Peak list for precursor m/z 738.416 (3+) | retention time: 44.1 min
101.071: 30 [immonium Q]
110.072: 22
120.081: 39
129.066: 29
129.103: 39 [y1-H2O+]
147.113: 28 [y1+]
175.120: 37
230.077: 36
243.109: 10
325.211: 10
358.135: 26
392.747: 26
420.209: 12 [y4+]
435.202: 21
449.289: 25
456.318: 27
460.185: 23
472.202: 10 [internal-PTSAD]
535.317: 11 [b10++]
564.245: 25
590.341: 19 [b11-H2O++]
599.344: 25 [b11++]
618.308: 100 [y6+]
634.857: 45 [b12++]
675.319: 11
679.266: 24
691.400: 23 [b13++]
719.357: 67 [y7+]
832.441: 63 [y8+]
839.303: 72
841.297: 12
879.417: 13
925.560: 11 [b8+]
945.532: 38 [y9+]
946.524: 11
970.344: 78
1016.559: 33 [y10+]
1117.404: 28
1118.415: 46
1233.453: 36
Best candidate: AKRPLM[Oxidation]VLGSQALLTPTSADK
Certainty: probable
Elemental formula: C96H169N27O30S | Calculated monoisotopic mass: 2212.2249 Da | Species: Homo sapiens | Neutral mass: 2212.226 Da
Another precursor seems to contribute: GANDFMC[Carbamidomethyl]DEMER (2+, m/z 737.77): 129.066 = b2+, 175.120 = y1+, 243.109 = b3+, 358.135 = b4+, 435.202 = y3+, 564.245 = y4+, 839.303 = y6+, 970.344 = y7+, 1117.404 = y8+

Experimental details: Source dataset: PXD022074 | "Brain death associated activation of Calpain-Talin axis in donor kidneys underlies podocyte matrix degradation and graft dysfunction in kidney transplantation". The biological material was derived from Homo sapiens. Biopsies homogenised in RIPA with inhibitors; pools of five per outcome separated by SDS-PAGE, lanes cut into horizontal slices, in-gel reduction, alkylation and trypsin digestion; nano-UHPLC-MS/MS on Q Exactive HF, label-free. Protein cleavage by trypsin. Data acquired on Q Exactive HF.